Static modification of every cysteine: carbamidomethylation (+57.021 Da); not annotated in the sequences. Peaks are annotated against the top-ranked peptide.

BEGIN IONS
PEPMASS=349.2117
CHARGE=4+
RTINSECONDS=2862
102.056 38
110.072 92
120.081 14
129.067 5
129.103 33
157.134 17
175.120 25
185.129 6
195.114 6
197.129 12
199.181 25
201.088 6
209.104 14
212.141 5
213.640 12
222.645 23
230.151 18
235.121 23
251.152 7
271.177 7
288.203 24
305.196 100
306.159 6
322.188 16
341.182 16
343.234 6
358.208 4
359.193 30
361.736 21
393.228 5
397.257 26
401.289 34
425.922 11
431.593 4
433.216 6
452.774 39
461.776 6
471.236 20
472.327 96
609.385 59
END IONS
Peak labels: 175.120 y1 +R, 288.203 y2 +L, 401.289 y3 +I, 472.327 y4 +A, 609.385 y5 +H, 305.196 y5^2, 361.736 y6^2 +I, 397.257 y7^2 +A, 461.776 y8^2 +E, 431.593 y11^3 +KEI, 230.151 b2 +TK, 359.193 b3 +E, 393.228 b7^2, 271.177 y2-17, 452.774 y8-18^2, 212.141 b2-18, 341.182 b3-18, 157.134 int AI-28, 185.129 int AI, 201.088 int EA, 209.104 int HA, 251.152 int IH, 322.188 int AIH, 102.056 Imm-E, 110.072 Imm-H
Best hit: TKEIEAIHAILR (very high, 99%)
Molecular formula: C62H108N18O18; Intensity explained: 78%; Protein: Thyroid receptor-interacting protein 11 (TRIP11, Q15643); Location: 54-65; Taxon: Homo sapiens; Precursor neutral mass: 1392.818 Da; Order not shown by the fragments: none

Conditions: The sample is from Homo sapiens. Sample conditions: extract: whole proteome; method: triplex SILAC (light/medium/heavy), basic reversed-phase fractionation, Q Exactive; silac mix: light DMSO, medium lenalidomide 1 uM, heavy lenalidomide 10 uM; fraction: 14. Proteins were subjected to digestion with trypsin. Fragmentation was done with HCD.